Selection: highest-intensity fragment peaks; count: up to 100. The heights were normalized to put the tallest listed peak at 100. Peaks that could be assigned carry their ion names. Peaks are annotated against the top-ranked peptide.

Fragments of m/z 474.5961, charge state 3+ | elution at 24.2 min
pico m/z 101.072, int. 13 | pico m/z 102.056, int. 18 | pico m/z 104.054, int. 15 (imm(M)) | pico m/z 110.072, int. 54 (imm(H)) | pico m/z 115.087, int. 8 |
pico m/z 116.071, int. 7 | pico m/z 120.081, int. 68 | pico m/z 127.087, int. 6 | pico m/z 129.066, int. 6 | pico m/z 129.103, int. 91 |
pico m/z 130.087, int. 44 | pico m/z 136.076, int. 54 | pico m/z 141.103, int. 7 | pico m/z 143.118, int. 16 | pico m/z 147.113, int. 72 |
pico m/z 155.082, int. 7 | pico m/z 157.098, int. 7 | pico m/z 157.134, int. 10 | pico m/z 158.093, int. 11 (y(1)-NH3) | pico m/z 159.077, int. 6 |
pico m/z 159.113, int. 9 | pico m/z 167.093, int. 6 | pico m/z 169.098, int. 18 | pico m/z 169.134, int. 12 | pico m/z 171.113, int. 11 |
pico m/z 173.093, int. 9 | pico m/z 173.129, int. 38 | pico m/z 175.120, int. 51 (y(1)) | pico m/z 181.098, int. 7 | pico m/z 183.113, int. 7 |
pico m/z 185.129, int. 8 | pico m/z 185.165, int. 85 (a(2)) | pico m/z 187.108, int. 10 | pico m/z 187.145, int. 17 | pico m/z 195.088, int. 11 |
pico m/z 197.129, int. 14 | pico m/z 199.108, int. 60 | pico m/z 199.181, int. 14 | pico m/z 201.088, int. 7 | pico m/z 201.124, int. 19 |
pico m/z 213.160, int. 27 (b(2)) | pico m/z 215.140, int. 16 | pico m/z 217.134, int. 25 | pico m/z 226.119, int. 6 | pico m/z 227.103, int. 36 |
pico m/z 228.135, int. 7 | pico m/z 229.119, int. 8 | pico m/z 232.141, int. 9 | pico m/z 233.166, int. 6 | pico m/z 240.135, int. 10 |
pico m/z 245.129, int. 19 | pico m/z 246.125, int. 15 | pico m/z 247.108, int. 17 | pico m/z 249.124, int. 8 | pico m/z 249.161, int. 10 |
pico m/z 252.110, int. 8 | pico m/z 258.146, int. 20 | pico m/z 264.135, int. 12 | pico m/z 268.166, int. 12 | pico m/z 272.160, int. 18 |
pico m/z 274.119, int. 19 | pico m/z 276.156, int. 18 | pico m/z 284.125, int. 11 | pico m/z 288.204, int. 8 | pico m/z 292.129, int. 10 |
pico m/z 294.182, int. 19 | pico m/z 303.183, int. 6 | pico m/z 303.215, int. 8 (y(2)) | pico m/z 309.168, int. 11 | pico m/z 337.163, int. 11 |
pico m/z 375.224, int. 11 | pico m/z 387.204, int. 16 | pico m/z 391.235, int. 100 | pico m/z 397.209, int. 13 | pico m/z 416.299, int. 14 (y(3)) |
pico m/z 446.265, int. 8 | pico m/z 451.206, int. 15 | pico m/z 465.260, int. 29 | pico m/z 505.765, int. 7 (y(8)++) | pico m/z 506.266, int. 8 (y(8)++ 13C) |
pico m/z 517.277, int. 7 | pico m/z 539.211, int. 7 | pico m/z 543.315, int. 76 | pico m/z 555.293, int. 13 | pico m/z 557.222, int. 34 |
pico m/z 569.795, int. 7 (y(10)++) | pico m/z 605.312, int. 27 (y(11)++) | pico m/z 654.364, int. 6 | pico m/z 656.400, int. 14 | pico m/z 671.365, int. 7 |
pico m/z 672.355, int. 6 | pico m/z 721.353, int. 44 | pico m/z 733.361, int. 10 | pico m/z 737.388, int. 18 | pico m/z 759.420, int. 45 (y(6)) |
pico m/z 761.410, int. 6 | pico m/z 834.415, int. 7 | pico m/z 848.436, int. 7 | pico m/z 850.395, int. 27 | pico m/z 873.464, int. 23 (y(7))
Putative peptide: LVAAGHNPMDIKR, 70% / LVAAGHNPMDLKR, 25%
These differ only by I and L, which have the same mass.

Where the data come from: For digestion, trypsin was used. Instrument used: Q Exactive HF. Fragmentation used: HCD.